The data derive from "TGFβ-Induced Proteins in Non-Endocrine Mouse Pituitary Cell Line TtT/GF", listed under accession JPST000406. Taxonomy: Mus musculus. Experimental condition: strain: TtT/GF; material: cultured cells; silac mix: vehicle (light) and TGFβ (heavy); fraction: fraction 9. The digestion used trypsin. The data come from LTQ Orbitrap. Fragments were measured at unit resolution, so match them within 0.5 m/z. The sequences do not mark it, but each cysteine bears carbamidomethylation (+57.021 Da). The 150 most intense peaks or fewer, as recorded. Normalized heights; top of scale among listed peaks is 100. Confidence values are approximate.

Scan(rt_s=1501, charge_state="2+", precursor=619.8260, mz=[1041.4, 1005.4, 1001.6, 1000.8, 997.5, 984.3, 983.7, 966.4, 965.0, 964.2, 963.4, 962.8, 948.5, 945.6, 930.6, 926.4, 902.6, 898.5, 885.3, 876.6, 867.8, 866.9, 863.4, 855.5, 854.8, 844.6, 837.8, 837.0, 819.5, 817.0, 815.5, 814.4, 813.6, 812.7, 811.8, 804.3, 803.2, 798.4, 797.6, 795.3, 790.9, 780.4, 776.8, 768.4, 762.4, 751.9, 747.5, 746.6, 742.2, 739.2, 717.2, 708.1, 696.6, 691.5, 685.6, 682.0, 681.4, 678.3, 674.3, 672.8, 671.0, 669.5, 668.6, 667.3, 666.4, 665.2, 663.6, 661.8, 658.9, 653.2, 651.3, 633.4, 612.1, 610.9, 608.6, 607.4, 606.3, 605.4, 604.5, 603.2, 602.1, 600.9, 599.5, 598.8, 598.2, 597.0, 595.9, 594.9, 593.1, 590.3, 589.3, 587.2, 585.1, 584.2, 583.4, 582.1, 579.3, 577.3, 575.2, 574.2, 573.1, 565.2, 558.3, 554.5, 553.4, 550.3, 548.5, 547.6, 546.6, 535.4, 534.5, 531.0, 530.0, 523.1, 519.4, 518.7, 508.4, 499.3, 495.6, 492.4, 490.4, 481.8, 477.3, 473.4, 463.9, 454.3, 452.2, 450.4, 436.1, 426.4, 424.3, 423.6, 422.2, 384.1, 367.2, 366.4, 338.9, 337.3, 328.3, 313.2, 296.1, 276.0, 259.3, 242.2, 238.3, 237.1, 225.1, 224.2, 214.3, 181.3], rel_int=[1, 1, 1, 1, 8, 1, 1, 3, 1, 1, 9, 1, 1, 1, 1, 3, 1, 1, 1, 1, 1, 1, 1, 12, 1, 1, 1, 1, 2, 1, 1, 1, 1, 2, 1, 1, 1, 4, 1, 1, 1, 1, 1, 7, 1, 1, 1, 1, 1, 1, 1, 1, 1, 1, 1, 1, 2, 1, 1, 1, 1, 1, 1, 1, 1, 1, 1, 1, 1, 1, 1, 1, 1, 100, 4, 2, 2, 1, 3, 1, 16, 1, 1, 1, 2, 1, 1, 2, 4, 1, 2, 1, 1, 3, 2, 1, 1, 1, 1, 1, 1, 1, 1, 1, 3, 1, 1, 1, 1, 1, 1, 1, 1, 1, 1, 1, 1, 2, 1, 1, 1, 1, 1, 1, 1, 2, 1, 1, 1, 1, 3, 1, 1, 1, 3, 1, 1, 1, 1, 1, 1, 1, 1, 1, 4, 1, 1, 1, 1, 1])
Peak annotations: y2 +GR[Label:13C(6)] at 238.3 | y4 +SV at 424.3 | y5 +E at 553.4 | y6 +Q at 681.4 | y7 +S at 768.4 | y8 +S at 855.5 | y9 +A at 926.4 | y10 +A at 997.5 | y10^2 at 499.3 | b4-NH3 at 367.2 | b5-NH3 at 454.3 | b8-NH3 at 798.4 | p-H2O^2 at 610.9 | y5 M+1 at 554.5
Assignment: QIAASSQESVGR[Label:13C(6)], 0.99
Modified residues: a heavy SILAC label on R12 | Calculated mass: 1237.6358 Da | Error: +1.3 ppm | Bonds covered: 8 of 11 | Organism: Mus musculus | Neutral mass: 1237.637 Da | Stretches of unproven order: Q1-I2, S9-V10, G11-R12